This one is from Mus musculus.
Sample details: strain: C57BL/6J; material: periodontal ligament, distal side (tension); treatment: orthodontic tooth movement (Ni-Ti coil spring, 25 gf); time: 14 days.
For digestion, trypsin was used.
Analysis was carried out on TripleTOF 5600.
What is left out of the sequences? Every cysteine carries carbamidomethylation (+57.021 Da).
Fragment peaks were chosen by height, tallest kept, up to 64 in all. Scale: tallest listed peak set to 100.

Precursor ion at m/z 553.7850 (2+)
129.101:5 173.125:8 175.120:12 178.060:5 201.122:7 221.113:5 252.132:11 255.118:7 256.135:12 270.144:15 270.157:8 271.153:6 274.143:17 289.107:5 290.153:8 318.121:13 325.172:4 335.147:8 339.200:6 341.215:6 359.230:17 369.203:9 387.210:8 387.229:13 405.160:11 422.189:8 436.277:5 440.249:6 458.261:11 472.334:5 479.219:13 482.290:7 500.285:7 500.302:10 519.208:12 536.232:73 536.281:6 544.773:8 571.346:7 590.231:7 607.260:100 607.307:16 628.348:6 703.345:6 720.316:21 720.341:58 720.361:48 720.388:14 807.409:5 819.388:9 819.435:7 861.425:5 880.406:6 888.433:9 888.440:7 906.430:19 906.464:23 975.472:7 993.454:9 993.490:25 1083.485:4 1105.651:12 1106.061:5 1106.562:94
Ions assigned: a2+ at 173.125, y1+ at 175.120, b2+ at 201.122, b3-H2O+ at 270.144, y2-NH3+ at 318.121, y2+ at 335.147, a4+ at 359.230, b4+ at 387.229, y3-NH3+ at 405.160, y3+ at 422.189, b5-H2O+ at 482.290, b5+ at 500.302, y5-NH3+ at 519.208, y5+ at 536.232, prec-H2O++ at 544.773, b6+ at 571.346, y6-NH3+ at 590.231, y6+ at 607.260, y7+ at 720.341, y9-H2O+ at 888.433, y9+ at 906.430, y10-H2O+ at 975.472, y10+ at 993.490, prec+ at 1106.562
Top hit: ISSVLAGGSCR
Certainty: secure
Other possibilities: none close
Molecular formula: C44H79N15O16S; Calculated mass: 1105.5550 Da; Error: +0.4 ppm; Matched intensity: 59%; Backbone bonds with an ion: 8 of 10; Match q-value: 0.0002